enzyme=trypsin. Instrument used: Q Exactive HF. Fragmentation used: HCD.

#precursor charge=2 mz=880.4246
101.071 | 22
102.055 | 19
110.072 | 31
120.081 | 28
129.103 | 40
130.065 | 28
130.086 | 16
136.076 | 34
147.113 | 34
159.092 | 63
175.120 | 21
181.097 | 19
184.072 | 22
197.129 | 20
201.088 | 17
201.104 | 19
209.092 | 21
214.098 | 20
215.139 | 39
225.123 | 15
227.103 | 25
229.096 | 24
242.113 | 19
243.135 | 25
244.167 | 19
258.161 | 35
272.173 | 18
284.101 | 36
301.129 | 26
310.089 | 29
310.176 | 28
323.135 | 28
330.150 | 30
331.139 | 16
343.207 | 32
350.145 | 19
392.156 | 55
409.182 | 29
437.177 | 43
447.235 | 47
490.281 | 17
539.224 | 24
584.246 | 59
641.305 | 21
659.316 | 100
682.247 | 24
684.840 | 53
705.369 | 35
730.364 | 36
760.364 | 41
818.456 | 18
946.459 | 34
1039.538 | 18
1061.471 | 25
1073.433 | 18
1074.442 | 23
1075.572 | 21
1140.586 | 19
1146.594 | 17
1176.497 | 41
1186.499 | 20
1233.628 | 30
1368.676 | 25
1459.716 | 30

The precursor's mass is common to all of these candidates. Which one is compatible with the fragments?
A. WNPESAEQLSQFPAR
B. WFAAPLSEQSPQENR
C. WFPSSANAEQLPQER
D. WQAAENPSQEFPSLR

Answer: A

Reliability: 0.99
Ion assignments:
- y1, 175.120
- y3, 343.207
- y4, 490.281
- y6, 705.369
- y7, 818.456
- y9, 1075.572
- y10, 1146.594
- y11, 1233.628
- y13, 1459.716
- y13^2+, 730.364
- b2, 301.129
- b2-17, 284.101
- imm Q, 101.071
- imm E, 102.055
- imm F, 120.081
- imm W, 159.092